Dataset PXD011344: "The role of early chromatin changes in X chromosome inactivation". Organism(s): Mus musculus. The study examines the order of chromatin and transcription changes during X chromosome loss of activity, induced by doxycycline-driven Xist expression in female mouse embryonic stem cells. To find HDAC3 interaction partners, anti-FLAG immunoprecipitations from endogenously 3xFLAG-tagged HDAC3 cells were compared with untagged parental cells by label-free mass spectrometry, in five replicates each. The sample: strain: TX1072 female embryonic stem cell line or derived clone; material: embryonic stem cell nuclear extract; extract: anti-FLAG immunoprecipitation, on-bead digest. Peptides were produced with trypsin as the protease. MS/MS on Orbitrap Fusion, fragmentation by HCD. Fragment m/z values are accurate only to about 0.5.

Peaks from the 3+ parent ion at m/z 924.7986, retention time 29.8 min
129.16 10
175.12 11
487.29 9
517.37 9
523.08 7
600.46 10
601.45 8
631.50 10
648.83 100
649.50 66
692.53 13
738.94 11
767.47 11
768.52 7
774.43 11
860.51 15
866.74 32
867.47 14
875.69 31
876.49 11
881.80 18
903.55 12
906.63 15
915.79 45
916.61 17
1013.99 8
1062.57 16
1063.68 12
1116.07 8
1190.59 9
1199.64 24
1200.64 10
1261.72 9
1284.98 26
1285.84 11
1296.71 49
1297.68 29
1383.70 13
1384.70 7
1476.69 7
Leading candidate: KTTSSGAAGSLTQAQSPPAQETADQLAR 0.90
Mass error: +1.9 ppm
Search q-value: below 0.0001
Organism: Mus musculus
Neutral mass: 2771.374 Da
Residues whose order the peaks leave open: K1-L11, P18-Q20, T22-D24, Q25-A27
Ion assignments:
y1	175.12
y4	487.29
y11++	600.46
b14++	631.50
y12++	648.83
y13++	692.53
b16++	738.94
y7	774.43
y8	903.55
y17++	906.63
b12	1062.57
b12 M+1	1063.68
b13	1190.59
y11	1199.64
y11 M+1	1200.64
b14	1261.72
y12	1296.71
y12 M+1	1297.68
y13	1383.70
y13 M+1	1384.70
b16	1476.69